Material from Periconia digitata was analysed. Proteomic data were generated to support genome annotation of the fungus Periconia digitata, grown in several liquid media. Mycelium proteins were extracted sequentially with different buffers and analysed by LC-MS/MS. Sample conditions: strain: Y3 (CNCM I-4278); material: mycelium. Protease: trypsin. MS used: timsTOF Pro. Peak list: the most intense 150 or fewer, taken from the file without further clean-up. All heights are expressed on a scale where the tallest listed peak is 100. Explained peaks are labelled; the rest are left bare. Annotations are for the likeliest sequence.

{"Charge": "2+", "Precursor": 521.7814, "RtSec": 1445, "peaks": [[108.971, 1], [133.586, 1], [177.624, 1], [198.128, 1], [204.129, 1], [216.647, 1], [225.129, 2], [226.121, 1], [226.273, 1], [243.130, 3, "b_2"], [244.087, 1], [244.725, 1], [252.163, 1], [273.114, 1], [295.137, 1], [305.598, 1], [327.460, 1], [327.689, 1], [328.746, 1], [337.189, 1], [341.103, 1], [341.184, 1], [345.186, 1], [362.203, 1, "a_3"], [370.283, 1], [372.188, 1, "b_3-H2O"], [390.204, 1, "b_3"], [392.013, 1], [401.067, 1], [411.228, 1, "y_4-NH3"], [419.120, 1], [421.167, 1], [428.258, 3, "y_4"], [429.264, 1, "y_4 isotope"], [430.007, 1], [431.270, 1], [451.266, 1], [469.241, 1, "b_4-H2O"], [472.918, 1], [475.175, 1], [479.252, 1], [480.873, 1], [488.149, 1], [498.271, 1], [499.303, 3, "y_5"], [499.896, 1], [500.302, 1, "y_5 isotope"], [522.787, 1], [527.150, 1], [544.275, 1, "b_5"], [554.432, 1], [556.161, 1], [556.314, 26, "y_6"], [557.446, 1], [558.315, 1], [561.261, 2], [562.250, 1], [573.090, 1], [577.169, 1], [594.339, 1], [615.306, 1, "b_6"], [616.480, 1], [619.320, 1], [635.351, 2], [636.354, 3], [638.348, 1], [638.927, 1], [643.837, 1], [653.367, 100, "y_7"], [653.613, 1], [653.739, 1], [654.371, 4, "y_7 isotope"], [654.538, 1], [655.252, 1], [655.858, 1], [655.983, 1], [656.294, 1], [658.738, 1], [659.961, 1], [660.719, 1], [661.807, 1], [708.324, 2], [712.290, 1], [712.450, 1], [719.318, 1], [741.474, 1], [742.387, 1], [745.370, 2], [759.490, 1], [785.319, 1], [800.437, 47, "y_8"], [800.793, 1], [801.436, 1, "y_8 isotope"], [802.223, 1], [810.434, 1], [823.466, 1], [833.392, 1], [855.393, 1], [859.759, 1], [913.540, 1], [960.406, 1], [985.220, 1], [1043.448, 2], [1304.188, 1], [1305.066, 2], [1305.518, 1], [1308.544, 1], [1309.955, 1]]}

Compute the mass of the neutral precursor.
1041.548 Da, which is the difference m/z − 1.00728 multiplied by 2.

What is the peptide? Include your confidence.
EIFPGAGPVR
Probability correct: 99%

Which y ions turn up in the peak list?
y4, y5, y6, y7 and y8.

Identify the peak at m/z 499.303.
Assignment for m/z 499.303: y_5, i.e. the last 5 residues (AGPVR), charge 1+.

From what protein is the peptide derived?
RNA binding protein Jsn1 (PDIGIT_LOCUS7553, A0A9W4XVG3), residues 515 to 524.